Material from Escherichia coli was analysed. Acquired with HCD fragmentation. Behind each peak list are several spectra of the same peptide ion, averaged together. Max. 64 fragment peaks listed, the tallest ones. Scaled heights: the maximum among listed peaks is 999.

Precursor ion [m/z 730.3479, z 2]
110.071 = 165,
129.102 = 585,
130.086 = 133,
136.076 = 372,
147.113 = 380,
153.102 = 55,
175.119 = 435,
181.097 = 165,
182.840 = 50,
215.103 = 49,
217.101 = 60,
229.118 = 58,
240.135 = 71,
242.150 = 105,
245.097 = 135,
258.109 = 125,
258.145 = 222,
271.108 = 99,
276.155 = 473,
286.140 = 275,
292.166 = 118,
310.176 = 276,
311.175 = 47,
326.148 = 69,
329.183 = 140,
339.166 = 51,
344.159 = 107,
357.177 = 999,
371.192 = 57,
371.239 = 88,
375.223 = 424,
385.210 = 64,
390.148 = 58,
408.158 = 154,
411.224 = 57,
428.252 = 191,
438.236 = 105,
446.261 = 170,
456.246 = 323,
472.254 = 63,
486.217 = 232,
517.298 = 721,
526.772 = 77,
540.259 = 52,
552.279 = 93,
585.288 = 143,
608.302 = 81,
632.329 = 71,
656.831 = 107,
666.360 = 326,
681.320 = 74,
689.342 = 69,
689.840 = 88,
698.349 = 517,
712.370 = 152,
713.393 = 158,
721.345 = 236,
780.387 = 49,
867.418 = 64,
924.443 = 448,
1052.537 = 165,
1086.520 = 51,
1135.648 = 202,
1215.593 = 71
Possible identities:
- M[+15.9949]PYKGSVENGAYK (very high, 99%)
Mods: oxidation on M1
Monoisotopic mass: 1458.6813 Da
Bond coverage: 11 of 12
Species: Escherichia coli
Fragment assignments: 129.102 [y(1)-H2O]; 130.086 [y(1)-NH3]; 136.076 [imm. Y]; 147.113 [y(1)]; 181.097 [b(2)-CH4SO]; 217.101 [a(2)]; 245.097 [b(2)]; 292.166 [y(2)-H2O]; 310.176 [y(2)]; 311.175 [y(2) isotope]; 344.159 [b(3)-CH4SO]; 390.148 [b(3)-H2O]; 408.158 [b(3)]; 438.236 [y(4)]; 472.254 [b(4)-CH4SO]; 526.772 [y(10)++]; 552.279 [y(5)]; 608.302 [y(11)++]; 656.831 [y(12)++]; 681.320 [y(6)]; 698.349 [p-CH4SO++]; 721.345 [p-H2O++]; 780.387 [y(7)]; 867.418 [y(8)]; 924.443 [y(9)]; 1052.537 [y(10)]; 1086.520 [b(11)-CH4SO]; 1215.593 [y(11)]